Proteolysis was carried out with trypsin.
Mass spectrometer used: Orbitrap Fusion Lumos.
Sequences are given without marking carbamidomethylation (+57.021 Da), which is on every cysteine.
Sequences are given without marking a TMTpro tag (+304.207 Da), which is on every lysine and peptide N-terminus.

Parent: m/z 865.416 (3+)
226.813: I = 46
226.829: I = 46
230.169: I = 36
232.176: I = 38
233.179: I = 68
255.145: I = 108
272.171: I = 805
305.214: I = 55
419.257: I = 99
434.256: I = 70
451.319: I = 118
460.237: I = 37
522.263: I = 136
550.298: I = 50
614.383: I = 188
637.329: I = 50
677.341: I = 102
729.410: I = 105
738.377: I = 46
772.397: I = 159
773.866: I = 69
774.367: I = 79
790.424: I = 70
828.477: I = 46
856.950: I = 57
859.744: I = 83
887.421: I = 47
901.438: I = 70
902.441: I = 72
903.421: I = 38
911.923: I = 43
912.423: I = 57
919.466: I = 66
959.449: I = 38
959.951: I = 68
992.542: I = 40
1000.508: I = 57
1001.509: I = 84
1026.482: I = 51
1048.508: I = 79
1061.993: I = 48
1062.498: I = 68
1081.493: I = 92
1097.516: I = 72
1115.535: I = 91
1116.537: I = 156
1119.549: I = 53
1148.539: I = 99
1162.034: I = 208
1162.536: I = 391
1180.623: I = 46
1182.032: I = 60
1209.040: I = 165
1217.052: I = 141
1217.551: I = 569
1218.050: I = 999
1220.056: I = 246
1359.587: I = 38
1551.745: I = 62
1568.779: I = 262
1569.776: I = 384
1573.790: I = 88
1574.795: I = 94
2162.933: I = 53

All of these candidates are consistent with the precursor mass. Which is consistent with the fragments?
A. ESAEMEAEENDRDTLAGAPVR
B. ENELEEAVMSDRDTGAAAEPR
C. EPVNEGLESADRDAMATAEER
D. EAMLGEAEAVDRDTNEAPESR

Answer: B

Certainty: confident
What each peak is: 272.171 = y2 | 772.397 = y8 | 887.421 = y9 | 522.263 = y10²⁺ | 773.866 = y15²⁺ | 959.449 = y18²⁺ | 434.256 = b1 | 677.341 = b3 | 790.424 = b4 | 919.466 = b5 | 1048.508 = b6 | 1119.549 = b7 | 911.923 = b13²⁺ | 1026.482 = b16²⁺ | 1061.993 = b17²⁺ | 1097.516 = b18²⁺ | 1162.034 = b19²⁺ | 255.145 = y2-NH3 | 1359.587 = y13-NH3 | 902.441 = b5-NH3 | 859.744 = p-NH3³⁺ | 305.214 = intact tag | 774.367 = y15²⁺ M+1 | 912.423 = b13²⁺ M+1 | 959.951 = y18²⁺ M+1 | 1062.498 = b17²⁺ M+1 | 1162.536 = b19²⁺ M+1